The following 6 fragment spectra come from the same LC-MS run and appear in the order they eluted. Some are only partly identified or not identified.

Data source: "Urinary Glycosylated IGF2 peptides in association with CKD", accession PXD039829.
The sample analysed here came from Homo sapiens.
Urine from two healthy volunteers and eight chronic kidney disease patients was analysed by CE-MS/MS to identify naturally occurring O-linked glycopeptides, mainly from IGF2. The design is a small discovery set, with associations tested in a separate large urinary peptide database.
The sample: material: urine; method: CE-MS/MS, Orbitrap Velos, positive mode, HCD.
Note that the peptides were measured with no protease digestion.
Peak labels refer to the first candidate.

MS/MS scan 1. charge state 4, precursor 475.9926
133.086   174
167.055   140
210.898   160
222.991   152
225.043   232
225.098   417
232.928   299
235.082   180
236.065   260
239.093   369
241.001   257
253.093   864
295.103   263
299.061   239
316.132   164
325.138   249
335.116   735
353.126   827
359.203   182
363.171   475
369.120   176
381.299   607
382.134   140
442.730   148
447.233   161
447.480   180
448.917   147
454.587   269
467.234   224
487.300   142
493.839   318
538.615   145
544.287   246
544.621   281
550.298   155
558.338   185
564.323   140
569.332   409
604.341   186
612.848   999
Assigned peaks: 359.20 y3, 487.30 y4, 558.34 y5, 569.33 y10^2, 612.85 y11^2, 454.59 y12^3, 550.30 y15^3, 447.23 y16^4, 253.09 b2, 382.13 b3, 604.34 y11-17^2, 235.08 b2-18, 225.10 a2, 447.48 y16^4+i
Proposed peptide: DHEGTHSTKRGHAKSRP
Posterior probability: 0.99
Runners-up: -
Intensity explained: 38%
Bond coverage: 9 of 16

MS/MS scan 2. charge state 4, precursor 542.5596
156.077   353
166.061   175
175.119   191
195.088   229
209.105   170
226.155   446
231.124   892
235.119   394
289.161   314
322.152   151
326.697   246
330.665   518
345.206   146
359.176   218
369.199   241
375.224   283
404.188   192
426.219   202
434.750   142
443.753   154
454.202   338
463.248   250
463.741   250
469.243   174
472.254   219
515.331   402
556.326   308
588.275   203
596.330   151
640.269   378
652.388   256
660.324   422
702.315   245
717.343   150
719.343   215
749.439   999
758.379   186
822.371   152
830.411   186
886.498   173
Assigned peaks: 515.33 y4, 652.39 y5, 326.70 y5^2, 749.44 y6, 375.22 y6^2, 886.50 y7, 443.75 y7^2, 556.33 y9^2, 588.28 b5, 702.32 b6, 830.41 b7, 472.25 b8^2, 463.25 b8-18^2, 463.74 b8-17^2
Proposed peptide: STRNENKLLPKHPHLVRQ
Posterior probability: 0.99
Runners-up: -
Intensity explained: 37%
Bond coverage: 9 of 17

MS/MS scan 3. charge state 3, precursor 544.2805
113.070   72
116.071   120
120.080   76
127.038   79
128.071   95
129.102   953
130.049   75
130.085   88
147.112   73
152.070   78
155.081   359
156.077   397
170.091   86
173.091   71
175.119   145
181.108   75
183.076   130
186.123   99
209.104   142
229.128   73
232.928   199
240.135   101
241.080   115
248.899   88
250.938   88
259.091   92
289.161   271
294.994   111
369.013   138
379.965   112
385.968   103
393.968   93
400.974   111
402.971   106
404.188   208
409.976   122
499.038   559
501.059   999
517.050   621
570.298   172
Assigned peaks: 183.08 b2, 155.08 a2
Proposed peptide: (-17.03)-QAEEEEKKKKEGKS
Posterior probability: 0.60
Runners-up: -

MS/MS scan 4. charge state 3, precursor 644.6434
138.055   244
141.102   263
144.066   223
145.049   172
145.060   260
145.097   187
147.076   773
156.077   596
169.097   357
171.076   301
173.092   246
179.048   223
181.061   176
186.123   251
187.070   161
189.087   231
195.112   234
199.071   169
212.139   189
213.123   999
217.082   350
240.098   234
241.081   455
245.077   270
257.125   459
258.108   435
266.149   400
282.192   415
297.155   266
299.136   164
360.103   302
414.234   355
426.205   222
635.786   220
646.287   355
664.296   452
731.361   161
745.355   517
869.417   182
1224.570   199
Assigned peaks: 147.08 y1, 245.08 b2, 360.10 b3, 1224.57 b10, 745.36 b13^2, 257.13 y2-18, 258.11 y2-17, 217.08 a2, 266.15 int(PPA), 297.16 int(PAQ)
Proposed peptide: DEDLSHRNKEPPAPAQQ
Posterior probability: 0.90
Runners-up: -
Intensity explained: 31%
Bond coverage: 5 of 16

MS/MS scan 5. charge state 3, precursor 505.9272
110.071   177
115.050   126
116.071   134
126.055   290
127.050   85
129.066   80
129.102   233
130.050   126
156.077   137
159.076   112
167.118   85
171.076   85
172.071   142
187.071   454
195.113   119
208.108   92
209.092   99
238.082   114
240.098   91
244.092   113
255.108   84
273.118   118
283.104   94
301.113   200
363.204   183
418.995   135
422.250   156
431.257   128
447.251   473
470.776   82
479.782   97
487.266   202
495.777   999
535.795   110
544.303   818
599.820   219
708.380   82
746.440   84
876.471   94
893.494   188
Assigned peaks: 363.20 y6^2, 893.49 y8, 447.25 y8^2, 495.78 y9^2, 544.30 y10^2, 115.05 b2, 172.07 b3, 301.11 b4, 130.05 y1-18, 708.38 y6-17, 876.47 y8-17, 487.27 y9-17^2, 535.80 y10-17^2, 599.82 y11-17^2, 283.10 b4-18, 273.12 a4, 159.08 int(GE-28), 167.12 int(PP-28), 187.07 int(GE), 195.11 int(PP), 244.09 int(GGE), 422.25 int(PAPR)
Proposed peptide: GGGEQPPPAPAPRRE
Posterior probability: 0.99
Runners-up: -
Intensity explained: 70%
Bond coverage: 7 of 14

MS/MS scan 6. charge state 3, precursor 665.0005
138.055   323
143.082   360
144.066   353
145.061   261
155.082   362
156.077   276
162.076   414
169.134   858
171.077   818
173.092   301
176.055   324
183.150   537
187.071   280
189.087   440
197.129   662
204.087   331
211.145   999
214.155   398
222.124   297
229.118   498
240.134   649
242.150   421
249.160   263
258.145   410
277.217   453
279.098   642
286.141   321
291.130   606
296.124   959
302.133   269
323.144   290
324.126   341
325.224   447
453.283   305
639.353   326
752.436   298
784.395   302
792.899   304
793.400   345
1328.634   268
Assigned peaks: 296.12 y2, 211.15 b2, 752.44 b7, 1328.63 b13, 792.90 b15^2, 279.10 y2-17, 784.40 b15-17^2, 183.15 a2, 325.22 int(PVK), 453.28 int(PVKQ), 639.35 int(PVKQAD), 793.40 b15^2+i
Proposed peptide: IPVKQADSGSSEEKQLYN
Posterior probability: 0.90
Runners-up: -
Intensity explained: 33%
Bond coverage: 5 of 17